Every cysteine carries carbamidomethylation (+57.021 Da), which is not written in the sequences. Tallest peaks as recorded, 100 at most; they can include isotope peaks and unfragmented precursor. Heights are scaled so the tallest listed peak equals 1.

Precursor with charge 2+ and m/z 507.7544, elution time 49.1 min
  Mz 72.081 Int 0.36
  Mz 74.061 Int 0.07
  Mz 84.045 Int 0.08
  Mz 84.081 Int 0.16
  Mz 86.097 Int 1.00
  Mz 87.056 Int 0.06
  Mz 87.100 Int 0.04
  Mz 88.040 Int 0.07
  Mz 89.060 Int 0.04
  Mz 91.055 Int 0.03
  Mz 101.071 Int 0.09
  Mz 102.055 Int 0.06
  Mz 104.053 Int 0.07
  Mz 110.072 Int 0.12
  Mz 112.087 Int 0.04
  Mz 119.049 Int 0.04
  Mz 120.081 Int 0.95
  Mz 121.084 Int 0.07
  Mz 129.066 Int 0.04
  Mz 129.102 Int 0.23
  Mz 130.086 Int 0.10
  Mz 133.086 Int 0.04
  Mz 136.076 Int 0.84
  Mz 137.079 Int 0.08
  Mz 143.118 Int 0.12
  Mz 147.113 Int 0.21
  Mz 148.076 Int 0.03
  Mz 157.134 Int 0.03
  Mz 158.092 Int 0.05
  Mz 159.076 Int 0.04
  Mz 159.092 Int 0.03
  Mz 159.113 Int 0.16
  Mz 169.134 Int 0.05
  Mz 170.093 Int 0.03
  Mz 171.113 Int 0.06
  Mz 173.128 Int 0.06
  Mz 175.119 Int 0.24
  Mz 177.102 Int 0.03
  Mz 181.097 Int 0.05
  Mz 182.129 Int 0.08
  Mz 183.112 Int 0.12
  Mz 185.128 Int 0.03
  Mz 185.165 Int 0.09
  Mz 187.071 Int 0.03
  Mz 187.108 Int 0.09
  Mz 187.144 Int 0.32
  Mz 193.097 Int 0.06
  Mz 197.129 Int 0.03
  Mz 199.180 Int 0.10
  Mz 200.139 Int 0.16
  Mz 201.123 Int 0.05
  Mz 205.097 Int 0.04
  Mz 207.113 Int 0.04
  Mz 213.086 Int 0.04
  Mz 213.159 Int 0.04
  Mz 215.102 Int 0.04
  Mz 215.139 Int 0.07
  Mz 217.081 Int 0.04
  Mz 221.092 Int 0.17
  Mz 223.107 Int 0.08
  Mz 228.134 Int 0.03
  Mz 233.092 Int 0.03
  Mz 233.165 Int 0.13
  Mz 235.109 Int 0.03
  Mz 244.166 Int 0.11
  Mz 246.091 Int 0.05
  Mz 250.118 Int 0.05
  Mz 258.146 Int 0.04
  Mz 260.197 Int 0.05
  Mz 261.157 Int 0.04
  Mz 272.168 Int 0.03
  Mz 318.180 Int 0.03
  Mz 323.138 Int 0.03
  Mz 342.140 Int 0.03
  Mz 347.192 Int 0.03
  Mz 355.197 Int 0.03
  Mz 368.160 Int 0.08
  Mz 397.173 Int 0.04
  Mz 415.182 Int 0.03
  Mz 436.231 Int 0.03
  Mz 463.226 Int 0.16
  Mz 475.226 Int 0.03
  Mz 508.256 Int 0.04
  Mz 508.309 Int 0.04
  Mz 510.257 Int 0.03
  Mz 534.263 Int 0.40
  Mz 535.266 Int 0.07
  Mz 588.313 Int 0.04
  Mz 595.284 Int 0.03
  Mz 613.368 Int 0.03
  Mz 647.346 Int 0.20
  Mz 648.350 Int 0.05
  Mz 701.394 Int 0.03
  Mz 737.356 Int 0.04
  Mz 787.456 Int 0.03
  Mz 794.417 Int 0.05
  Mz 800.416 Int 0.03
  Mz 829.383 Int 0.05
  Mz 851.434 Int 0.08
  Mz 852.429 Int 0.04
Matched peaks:
immonium L/I: 86.097
immonium N: 87.056
immonium L/I 13C: 87.100
immonium R-NH3: 112.087
immonium F: 120.081
immonium F 13C: 121.084
immonium Y: 136.076
immonium Y 13C: 137.079
internal LA-CO: 157.134
y1-NH3: 158.092
internal AS: 159.076
y1: 175.119
internal GF-CO: 177.102
internal LA: 185.128
a2: 193.097
internal GF: 205.097
b2: 221.092
internal FL-CO: 233.165
internal FL: 261.157
internal GFL: 318.180
b3: 368.160
y4: 463.226
y5: 534.263
y5 13C: 535.266
y6: 647.346
y6 13C: 648.350
y7: 794.417
y8: 851.434
Top hit: YGFLASSNR
Match confidence: firm, 99%
Could also be: nothing close
Modified residues: none | Molecular formula: C45H67N13O14 | Measured neutral mass: 1013.494 Da

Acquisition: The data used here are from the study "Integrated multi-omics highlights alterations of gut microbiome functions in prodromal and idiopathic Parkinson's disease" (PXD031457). The digestion used trypsin. Mass spectrometer: Q Exactive HF.